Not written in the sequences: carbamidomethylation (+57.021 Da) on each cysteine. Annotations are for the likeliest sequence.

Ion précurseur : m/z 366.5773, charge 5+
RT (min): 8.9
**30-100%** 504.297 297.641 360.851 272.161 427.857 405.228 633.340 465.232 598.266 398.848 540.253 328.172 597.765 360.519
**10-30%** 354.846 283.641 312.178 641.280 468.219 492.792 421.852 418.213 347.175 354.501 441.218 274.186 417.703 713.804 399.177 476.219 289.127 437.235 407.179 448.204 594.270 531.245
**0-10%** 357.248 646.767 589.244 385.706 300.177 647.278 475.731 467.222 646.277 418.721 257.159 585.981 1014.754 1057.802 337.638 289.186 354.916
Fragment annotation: 312.178 (y2 +HR), 441.218 (y3 +E), 418.213 (y6++ +RTH), 475.731 (y7++ +D), 540.253 (y8++ +E), 597.765 (y9++ +D), 398.848 (y9+++), 641.280 (y10++ +S), 427.857 (y10+++), 272.161 (b3 +TVA), 467.222 (y7-NH3++), 531.245 (y8-H2O++), 589.244 (y9-NH3++), 713.804 (y11-H2O++), 598.266 (y9++ isotope)
Proposed sequence: TVAIYSDEDRTHEHR (secure)
Mods: none | Calculated monoisotopic mass: 1827.8500 Da | Matched intensity: 32% | Bond coverage: 8 of 14 | Protein match: Pyruvate carboxylase (pyc, Q1D5L2) | Residues: 32-46 | Protein's organism: Myxococcus xanthus | Residues the ladder does not order: T1-A3, I4-Y5, R10-H12, H14-R15
Apparently also in the isolation window: RGNHEVMVR (3+, m/z 366.53): 274.186 (y2), 328.172 (b3), 405.228 (y3), 465.232 (b4), 504.297 (y4), 594.270 (b5), 633.340 (y5)

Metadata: The biological source of the sample is Myxococcus xanthus DK 1622. Sample details: strain: DK1622 background; material: cells. Protease: trypsin. Data were collected with HCD fragmentation on Orbitrap Exploris 480.